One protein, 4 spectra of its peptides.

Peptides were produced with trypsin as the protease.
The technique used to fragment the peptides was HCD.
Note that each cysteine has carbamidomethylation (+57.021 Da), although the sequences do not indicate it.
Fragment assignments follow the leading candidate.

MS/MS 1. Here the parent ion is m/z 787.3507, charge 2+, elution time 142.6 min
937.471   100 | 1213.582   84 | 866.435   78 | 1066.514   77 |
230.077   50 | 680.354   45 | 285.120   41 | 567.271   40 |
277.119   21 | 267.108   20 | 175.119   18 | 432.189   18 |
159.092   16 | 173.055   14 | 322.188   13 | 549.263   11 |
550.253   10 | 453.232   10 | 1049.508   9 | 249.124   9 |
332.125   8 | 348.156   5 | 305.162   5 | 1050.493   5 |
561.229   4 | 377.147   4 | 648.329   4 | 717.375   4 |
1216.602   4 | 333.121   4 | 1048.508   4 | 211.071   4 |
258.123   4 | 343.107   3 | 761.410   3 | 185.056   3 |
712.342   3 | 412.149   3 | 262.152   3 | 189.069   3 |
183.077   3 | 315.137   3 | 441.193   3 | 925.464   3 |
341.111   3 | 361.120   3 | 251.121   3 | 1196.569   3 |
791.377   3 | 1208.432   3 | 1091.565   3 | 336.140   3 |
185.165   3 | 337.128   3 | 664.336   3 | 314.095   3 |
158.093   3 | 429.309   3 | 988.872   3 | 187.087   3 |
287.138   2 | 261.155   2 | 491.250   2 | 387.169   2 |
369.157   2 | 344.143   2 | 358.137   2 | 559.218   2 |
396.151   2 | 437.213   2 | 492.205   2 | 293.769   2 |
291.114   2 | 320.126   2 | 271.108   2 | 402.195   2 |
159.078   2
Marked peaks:
937.471	y7
1213.582	y9
866.435	y6
1066.514	y8
230.077	b3
680.354	y5
567.271	y4
277.119	internal-FE
175.119	y1
159.092	immonium W
173.055	b2
322.188	y2
549.263	y4-H2O
453.232	y3
249.124	internal-FE-CO
348.156	internal-FEA
305.162	y2-NH3
333.121	a4
1048.508	y8-H2O
258.123	internal-AW
343.107	b4-H2O
189.069	internal-GM
361.120	b4
336.140	internal-GMF
158.093	y1-NH3
387.169	internal-EAW
369.157	internal-EAW-H2O
Peptide call: GDGMFEAWINMFR
Assignment confidence: 0.99
Other possibilities: n/a

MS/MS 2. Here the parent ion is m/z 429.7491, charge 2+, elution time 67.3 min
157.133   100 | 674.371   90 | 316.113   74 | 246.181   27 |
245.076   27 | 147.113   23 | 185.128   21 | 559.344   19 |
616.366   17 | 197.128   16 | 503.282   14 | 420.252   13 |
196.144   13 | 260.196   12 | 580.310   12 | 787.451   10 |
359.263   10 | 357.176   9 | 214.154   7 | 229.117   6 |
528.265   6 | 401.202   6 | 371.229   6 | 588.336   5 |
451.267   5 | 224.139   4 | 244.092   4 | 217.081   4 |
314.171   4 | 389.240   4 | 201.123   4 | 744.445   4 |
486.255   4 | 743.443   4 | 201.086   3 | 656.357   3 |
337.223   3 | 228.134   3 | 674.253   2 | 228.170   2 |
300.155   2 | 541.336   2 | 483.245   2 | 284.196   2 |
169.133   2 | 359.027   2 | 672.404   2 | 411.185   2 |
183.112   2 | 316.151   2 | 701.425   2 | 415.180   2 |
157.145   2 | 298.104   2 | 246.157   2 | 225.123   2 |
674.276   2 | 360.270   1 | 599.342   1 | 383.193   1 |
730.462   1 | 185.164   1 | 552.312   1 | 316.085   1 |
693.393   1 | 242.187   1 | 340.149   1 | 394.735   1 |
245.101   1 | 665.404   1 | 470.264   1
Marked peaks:
157.133	a2
674.371	y6
316.113	internal-DEA
246.181	y2
245.076	internal-DE
147.113	y1
185.128	b2
559.344	y5
787.451	y7
359.263	y3
229.117	internal-LD
217.081	internal-DE-CO
314.171	internal-EAL
201.123	internal-LD-CO
201.086	internal-EA
656.357	y6-H2O
228.170	y2-H2O
300.155	b3
541.336	y5-H2O
284.196	internal-ALV
411.185	b4-H2O
298.104	internal-DEA-H2O
Peptide call: ALDEALVK
Assignment confidence: 0.99
Other possibilities: n/a

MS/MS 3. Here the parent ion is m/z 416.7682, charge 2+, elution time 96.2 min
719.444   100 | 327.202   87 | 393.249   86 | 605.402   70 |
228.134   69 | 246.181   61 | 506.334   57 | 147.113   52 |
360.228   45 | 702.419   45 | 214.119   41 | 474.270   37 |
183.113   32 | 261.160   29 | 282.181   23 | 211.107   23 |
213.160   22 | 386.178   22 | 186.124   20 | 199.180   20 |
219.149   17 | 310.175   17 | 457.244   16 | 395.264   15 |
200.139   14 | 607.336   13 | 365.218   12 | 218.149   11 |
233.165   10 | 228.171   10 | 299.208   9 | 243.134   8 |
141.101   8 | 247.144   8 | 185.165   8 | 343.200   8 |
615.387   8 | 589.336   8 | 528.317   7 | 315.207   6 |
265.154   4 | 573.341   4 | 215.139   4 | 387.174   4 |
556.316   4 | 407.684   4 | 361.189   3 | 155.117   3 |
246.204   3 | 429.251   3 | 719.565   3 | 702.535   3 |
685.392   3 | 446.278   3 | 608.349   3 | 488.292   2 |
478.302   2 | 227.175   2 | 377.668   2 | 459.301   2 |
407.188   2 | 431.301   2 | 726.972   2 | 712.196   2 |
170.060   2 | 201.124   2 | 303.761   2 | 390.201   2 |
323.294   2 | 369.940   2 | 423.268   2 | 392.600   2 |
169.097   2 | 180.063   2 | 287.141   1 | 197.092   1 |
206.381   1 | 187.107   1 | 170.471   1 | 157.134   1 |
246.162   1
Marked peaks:
719.444	y6
327.202	b3
393.249	y3
605.402	y5
228.134	b2
246.181	y2
506.334	y4
147.113	y1
360.228	y6 2+
702.419	y6-NH3
214.119	internal-NV
474.270	internal-NVLF
261.160	internal-LF
211.107	b2-NH3
213.160	internal-VL
186.124	internal-NV-CO
219.149	internal-FV-CO
310.175	b3-NH3
200.139	a2
233.165	internal-LF-CO
228.171	y2-H2O
299.208	a3
247.144	internal-FV
185.165	internal-VL-CO
Peptide call: INVLFVK
Assignment confidence: 0.99
Other possibilities: n/a

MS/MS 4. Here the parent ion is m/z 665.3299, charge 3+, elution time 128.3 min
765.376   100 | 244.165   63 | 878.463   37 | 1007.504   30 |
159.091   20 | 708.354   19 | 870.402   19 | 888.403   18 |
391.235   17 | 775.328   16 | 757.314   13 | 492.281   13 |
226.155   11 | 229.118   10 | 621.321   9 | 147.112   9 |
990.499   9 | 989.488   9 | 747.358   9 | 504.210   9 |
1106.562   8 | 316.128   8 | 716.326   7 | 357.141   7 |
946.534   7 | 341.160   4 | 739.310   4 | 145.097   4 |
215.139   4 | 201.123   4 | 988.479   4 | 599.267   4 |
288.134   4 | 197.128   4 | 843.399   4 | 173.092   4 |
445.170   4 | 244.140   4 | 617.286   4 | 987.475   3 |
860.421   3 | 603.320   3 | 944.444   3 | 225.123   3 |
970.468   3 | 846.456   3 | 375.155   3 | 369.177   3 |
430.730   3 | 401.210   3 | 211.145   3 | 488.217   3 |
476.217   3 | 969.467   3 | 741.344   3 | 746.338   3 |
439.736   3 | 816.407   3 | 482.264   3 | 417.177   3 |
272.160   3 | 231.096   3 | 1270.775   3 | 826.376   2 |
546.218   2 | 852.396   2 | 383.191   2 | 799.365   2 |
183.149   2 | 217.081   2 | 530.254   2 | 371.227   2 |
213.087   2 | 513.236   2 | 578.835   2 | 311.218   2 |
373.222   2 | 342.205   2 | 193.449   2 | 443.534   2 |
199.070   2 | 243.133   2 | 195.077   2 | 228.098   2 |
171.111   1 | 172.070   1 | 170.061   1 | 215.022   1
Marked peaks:
765.376	y7
244.165	y2
878.463	y8
1007.504	y9
159.091	immonium W
708.354	y6
870.402	b8-H2O
888.403	b8
391.235	y3
775.328	b7
757.314	b7-H2O
492.281	y4
226.155	y2-H2O
229.118	internal-VE
621.321	y5
147.112	y1
990.499	y9-H2O isotope
989.488	y9-H2O
747.358	y7-H2O
1106.562	y10
316.128	internal-WE
341.160	b3-H2O
145.097	a2
215.139	internal-EL-CO
201.123	internal-VE-CO
988.479	b9 isotope
288.134	internal-TW
173.092	b2
445.170	internal-WEE
987.475	b9
603.320	y5-H2O
225.123	internal-EL-H2O
970.468	b9-H2O isotope
430.730	y8-H2O 2+
488.217	b4
969.467	b9-H2O
439.736	y8 2+
417.177	internal-TWE
272.160	internal-TGL
231.096	internal-ET
546.218	internal-TWEE
383.191	y7 2+
217.081	internal-SE
371.227	internal-TGLV
213.087	internal-ET-H2O
373.222	y3-H2O
342.205	internal-LVE
199.070	internal-SE-H2O
243.133	internal-EL
171.111	internal-GL
Peptide call: ATWEETGLVELGSETFPK
Assignment confidence: 0.99
Other possibilities: n/a

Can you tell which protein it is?
PpiC domain-containing protein (B9G79_06975, A0A1Z3N774, Bdellovibrio bacteriovorus).

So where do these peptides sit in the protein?
INVLFVK (193-199), ALDEALVK (220-227), ATWEETGLVELGSETFPK (242-259), GDGMFEAWINMFR (319-331).

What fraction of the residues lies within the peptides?
That is 46 of 346 residues, so 13%.